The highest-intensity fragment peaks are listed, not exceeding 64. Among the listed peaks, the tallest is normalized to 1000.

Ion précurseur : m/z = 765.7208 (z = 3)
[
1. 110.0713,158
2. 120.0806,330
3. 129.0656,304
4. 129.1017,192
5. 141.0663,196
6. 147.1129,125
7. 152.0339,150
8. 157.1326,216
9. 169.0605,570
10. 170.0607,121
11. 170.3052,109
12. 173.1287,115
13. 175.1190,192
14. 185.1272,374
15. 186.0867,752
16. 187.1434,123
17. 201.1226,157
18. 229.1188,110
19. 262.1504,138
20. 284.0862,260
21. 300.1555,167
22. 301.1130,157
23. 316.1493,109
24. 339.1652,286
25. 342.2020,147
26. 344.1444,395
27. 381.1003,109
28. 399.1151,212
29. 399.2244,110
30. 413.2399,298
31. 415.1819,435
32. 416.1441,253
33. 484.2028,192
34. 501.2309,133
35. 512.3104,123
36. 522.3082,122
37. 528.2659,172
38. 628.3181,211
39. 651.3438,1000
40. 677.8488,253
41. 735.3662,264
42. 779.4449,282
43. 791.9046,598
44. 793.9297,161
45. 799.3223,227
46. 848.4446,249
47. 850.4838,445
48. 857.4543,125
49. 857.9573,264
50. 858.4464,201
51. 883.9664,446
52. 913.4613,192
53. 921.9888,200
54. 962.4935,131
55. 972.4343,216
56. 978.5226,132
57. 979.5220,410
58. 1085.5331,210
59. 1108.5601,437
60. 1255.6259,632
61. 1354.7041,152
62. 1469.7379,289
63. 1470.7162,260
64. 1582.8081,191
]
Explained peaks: 175.12 (y1 +R) | 262.15 (y2 +S) | 651.34 (y5 +P[+15.9949]IY) | 779.44 (y6 +K) | 850.48 (y7 +A) | 979.52 (y8 +E) | 1108.56 (y9 +E) | 1255.63 (y10 +F) | 628.32 (y10++) | 1354.70 (y11 +V) | 677.85 (y11++) | 1469.74 (y12 +D) | 735.37 (y12++) | 1582.81 (y13 +L) | 791.90 (y13++) | 848.44 (y14++ +I) | 883.97 (y15++ +A) | 186.09 (b2 +GQ) | 301.11 (b3 +D) | 416.14 (b4 +D) | 962.49 (y8-NH3) | 169.06 (b2-NH3) | 284.09 (b3-NH3) | 399.12 (b4-NH3) | 157.13 (internal-IA-CO) | 185.13 (internal-IA) | 201.12 (internal-DI-CO) | 229.12 (internal-DI) | 300.16 (internal-DIA) | 342.20 (internal-ILD) | 344.14 (internal-DDI) | 413.24 (internal-DIAI) | 415.18 (internal-DDIA) | 120.08 (imm. F)
Leading candidate: GQDDIAILDVFEEAKP[+15.9949]IYSR
Confidence in the match: fair, 70%

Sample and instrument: Cleavage enzyme: trypsin. Spectra were recorded on Orbitrap Exploris 480 using HCD fragmentation.